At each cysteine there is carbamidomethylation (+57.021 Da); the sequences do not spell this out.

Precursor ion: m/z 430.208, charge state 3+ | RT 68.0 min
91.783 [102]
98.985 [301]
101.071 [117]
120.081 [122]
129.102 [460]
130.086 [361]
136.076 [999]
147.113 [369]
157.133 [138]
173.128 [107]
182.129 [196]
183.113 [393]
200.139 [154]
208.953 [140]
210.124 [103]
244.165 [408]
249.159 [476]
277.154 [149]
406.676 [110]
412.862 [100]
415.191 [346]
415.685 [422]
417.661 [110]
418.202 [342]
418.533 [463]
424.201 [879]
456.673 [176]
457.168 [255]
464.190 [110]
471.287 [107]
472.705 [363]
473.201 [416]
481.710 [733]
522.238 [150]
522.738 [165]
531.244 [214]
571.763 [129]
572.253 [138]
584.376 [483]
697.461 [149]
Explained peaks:
mz,ion
147.113,y_1 +K
424.201,y_7++
481.710,y_8++ +D
531.244,y_9++ +V
129.102,y_1-H2O
130.086,y_1-NH3
415.191,y_7-H2O++
415.685,y_7-NH3++
472.705,y_8-H2O++
473.201,y_8-NH3++
522.238,y_9-H2O++
522.738,y_9-NH3++
571.763,y_10-H2O++
210.124,b_2-H2O
101.071,a_1
200.139,a_2
136.076,Y immonium
Suggested sequence: QVVDSAYEVIK, carrying a calcium ion in place of two protons (+37.947 Da) at an undetermined site
Assignment confidence: 40%

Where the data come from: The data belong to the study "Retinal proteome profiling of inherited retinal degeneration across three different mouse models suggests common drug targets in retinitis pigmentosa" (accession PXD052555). Species: Mus musculus. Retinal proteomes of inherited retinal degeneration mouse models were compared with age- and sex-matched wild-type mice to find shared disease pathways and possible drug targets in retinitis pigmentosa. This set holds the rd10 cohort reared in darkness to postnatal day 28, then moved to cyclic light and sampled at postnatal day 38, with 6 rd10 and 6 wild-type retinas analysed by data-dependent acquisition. Sample conditions: material: retina; genotype: wild type; health: healthy; time: postnatal day 38; setting: dark rearing to postnatal day 28, then cyclic light rearing for 9 days; sex: female. The digest was prepared with trypsin. Peptides were fragmented with HCD and the spectra were recorded on Q Exactive.